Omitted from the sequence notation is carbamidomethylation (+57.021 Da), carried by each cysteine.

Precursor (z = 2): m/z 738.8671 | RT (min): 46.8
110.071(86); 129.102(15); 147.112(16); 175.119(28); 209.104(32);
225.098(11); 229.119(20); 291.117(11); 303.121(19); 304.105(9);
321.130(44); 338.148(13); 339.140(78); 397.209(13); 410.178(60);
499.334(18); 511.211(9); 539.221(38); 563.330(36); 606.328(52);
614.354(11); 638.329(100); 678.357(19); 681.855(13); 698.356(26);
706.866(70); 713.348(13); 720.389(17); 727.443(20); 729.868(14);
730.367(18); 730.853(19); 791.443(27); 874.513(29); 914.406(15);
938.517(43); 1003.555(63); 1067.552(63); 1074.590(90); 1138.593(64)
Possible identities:
#1 NSHAEFLDIM[+15.9949]KR (firm)
Mods: oxidation on M10
Monoisotopic mass: 1475.7191 Da
Error: +0.4 ppm
Share of listed intensity explained: 87%
From protein: Deoxyribonuclease TATDN1 (TATDN1, Q6P1N9)
Residues: 152-163
Species: Homo sapiens
Assigned peaks: 175.119 [y1]; 563.330 [y4]; 678.357 [y5]; 791.443 [y6]; 938.517 [y7]; 1067.552 [y8]; 1138.593 [y9]; 638.329 [y10^2+]; 681.855 [y11^2+]; 339.140 [b3]; 410.178 [b4]; 539.221 [b5]; 914.406 [b8]; 499.334 [y4-CH4SO]; 727.443 [y6-CH4SO]; 874.513 [y7-CH4SO]; 1003.555 [y8-CH4SO]; 1074.590 [y9-CH4SO]; 606.328 [y10-CH4SO^2+]; 321.130 [b3-H2O]; 706.866 [p-CH4SO^2+]; 729.868 [p-H2O^2+]; 209.104 [int(HA)]; 225.098 [int(SH)]; 229.119 [int(LD)]; 338.148 [int(HAE)]; 110.071 [immonium H]; 730.367 [p-H2O^2+ isotope]

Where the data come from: The sample under study is from Homo sapiens. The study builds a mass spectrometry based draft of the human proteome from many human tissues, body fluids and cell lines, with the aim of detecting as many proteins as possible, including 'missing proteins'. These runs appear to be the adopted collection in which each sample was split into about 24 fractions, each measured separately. Proteolytic enzyme: trypsin. How were the ions fragmented? By HCD.